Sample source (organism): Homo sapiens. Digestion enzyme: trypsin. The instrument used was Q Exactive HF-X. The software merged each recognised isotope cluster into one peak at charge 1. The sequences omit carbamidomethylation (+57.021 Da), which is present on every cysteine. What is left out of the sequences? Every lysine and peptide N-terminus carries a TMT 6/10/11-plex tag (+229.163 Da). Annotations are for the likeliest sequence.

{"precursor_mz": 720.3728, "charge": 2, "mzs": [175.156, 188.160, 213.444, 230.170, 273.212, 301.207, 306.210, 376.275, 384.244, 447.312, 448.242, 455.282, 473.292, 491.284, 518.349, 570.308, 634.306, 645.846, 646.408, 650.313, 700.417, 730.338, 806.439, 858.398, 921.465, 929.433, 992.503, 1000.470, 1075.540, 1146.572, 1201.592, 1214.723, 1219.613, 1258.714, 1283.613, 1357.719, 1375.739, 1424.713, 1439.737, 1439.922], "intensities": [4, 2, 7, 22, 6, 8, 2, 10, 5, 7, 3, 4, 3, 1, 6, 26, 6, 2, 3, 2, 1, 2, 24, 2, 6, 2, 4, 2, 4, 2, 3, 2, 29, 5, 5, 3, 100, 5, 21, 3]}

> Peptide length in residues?
It contains 9 residues.

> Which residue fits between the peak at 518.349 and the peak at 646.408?
Difference 128.059, in line with glutamine (Q) (residue mass 128.059).

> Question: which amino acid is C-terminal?
That is lysine (K).

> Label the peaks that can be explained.
mz,ion
376.275,y1 +K
447.312,y2 +A
518.349,y3 +A
646.408,y4 +Q
806.439,y5 +C
921.465,y6 +N(deam)
992.503,y7 +A
301.207,b1 +A
448.242,b2 +M(ox)
634.306,b4 +AN(deam)
1075.540,y8-CH4SO
384.244,b2-CH4SO
455.282,b3-CH4SO
570.308,b4-CH4SO
730.338,b5-CH4SO
858.398,b6-CH4SO
929.433,b7-CH4SO
1000.470,b8-CH4SO
273.212,a1
491.284,a3
1439.737,prec
230.170,tag ion

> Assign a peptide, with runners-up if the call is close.
AM(ox)AN(deam)CQAAK
Probability correct: 99%
Close rivals: none close